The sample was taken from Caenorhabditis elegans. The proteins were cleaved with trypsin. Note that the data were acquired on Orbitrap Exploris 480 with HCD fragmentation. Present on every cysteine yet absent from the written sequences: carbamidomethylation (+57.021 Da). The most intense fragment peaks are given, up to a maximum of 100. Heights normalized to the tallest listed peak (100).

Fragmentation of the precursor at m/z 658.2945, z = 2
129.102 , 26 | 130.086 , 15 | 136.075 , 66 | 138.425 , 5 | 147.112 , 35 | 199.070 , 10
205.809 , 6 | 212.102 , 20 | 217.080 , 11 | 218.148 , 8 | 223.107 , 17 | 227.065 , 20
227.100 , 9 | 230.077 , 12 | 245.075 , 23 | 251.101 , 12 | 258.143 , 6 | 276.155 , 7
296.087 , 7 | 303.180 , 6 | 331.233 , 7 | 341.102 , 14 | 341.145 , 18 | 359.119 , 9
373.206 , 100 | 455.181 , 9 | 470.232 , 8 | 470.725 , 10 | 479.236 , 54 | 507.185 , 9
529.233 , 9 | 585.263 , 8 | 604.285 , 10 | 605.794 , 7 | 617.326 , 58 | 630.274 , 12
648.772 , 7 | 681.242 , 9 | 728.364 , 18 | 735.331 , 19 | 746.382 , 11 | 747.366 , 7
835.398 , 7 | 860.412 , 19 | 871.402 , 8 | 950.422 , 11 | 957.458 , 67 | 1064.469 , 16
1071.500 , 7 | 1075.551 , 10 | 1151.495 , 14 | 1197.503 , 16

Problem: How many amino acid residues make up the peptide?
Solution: A total of 11 residues.

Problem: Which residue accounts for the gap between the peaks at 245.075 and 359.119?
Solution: The distance between the peaks is 114.044, which fits the residue mass of asparagine (N), 114.043.

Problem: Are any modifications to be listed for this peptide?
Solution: No modifications to list.

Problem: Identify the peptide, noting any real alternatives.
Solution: EDNPNEPFPEK
Reliability: 0.99

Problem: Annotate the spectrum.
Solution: 129.102: y1-H2O | 130.086: y1-NH3 | 147.112: y1 | 212.102: NP internal | 217.080: a2 | 227.065: b2-H2O | 227.100: EP internal | 230.077: DN internal | 245.075: b2 | 258.143: y2-H2O | 276.155: y2 | 341.145: PNE internal | 359.119: b3 | 373.206: y3 | 470.232: y8-H2O^2+ | 470.725: y8-NH3^2+ | 479.236: y8^2+ | 585.263: y10-NH3^2+ | 617.326: y5 | 681.242: b6-H2O | 728.364: y6-H2O | 860.412: y7 | 957.458: y8 | 1071.500: y9

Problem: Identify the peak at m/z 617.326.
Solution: The ion y5 accounts for m/z 617.326: the last 5 residues (PFPEK), charge 1+.

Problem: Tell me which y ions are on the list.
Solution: y1, y2, y3, y5, y7, y8 and y9.

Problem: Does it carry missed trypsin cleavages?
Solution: It has none.

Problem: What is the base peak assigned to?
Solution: Identity of m/z 373.206: y3 - the last 3 residues (PEK), charge 1+.